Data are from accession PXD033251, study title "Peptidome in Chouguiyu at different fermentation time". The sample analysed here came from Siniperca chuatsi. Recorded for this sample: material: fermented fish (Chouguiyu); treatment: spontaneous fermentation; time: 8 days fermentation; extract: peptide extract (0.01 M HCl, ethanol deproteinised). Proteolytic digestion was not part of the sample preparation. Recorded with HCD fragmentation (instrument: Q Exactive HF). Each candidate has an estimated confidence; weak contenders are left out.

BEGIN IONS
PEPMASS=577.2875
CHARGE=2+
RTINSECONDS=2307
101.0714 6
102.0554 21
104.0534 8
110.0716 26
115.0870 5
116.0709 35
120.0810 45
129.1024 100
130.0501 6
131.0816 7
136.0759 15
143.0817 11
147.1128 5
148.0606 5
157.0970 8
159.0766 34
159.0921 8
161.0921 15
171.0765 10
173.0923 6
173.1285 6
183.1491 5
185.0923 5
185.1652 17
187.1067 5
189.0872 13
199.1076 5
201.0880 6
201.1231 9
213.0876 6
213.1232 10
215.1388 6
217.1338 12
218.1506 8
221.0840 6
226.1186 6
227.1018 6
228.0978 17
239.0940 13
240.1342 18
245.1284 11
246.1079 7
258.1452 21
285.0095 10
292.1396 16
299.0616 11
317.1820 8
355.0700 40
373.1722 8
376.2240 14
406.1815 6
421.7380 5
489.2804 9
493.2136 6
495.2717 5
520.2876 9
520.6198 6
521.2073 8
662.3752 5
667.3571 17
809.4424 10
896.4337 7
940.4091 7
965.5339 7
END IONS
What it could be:
  TGVDNPGHPFI [99%]
Modifications: none; Chemical formula: C52H76N14O16; Error: +3.5 ppm; Share of listed intensity explained: 28%; Protein match: creatine kinase (C7ASM1); Protein positions: 59-69; Residues whose order the peaks leave open: T1-G2, P6-H8, P9-I11
Ions assigned:
immonium H 110.07
immonium F 120.08
a2 131.08
b2 159.08
b3-18 240.13
b3 258.15
int(PGH) 292.14
b4 373.17
y3 376.22
int(NPGH) 406.18
y4-18 495.27
y6 667.36
y8 896.43